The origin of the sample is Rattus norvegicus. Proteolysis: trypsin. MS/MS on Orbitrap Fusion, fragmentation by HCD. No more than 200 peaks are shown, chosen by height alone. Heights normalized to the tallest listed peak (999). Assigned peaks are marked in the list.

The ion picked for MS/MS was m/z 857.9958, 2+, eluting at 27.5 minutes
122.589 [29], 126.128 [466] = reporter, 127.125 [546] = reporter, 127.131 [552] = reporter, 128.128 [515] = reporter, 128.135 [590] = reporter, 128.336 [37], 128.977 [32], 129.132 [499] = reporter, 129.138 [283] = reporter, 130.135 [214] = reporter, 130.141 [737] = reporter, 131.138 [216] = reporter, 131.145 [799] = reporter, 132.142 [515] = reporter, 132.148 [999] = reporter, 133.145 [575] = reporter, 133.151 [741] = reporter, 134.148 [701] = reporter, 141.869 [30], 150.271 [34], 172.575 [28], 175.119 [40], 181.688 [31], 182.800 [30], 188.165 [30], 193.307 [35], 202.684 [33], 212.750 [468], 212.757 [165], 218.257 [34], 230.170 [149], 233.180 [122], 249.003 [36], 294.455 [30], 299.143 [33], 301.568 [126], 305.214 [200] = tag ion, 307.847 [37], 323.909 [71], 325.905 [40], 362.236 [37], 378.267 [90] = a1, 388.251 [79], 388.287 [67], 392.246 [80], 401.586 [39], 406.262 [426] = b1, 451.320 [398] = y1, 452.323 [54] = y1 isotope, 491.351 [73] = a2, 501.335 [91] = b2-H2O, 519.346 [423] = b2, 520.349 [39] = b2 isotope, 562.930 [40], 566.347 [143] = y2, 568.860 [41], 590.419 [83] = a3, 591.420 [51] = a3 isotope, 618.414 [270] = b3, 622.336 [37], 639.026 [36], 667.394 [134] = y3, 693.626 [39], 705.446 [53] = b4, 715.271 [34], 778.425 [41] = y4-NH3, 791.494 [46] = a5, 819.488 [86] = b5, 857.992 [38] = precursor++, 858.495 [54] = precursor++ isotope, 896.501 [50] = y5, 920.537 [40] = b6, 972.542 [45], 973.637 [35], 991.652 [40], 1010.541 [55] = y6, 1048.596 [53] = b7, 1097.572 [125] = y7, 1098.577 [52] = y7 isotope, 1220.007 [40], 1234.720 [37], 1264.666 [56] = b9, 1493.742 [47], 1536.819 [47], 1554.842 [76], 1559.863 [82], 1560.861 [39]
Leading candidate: [+304.2071]-TLVSNTQTDK[+304.2071], probability 99%
Chemical formula: C61[13C]14H129N15[15N]4O25 | Theoretical neutral mass: 1713.9758 Da | Explained intensity: 82% | Bond coverage: 9 of 9 | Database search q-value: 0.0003 | Order not fixed by the main ion series: none